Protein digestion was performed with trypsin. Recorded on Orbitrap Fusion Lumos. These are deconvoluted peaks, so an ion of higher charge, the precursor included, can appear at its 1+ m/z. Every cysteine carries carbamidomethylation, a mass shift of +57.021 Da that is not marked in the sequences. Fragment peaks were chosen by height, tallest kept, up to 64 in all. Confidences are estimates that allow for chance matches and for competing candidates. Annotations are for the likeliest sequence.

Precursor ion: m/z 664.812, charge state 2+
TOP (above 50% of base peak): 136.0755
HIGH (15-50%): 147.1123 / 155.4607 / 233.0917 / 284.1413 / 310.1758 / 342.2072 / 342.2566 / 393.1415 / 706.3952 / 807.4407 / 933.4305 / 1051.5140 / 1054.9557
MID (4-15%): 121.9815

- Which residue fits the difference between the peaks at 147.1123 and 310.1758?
  Gap of 163.0635 observed, consistent with residue mass 163.0633 for tyrosine (Y).

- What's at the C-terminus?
  It is lysine (K).

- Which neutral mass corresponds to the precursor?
  By the relation M = (m/z − 1.00728) × 2, M is 1327.609 Da.

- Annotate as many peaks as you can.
  147.11 = y1, 310.18 = y2, 706.40 = y5, 807.44 = y6, 1051.51 = y8, 393.14 = b3, 284.14 = internal-PW, 136.08 = imm. Y

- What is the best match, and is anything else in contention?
  YNDETPWIYK (99%)

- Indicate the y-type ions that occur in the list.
  y1, y2, y5, y6 and y8.

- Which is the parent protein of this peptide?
  ATP-binding cassette sub-family F member 2 (Dmel\CG9281, Q9VXR5), residues 395 to 404 (not unique: other genes encoding it, 1).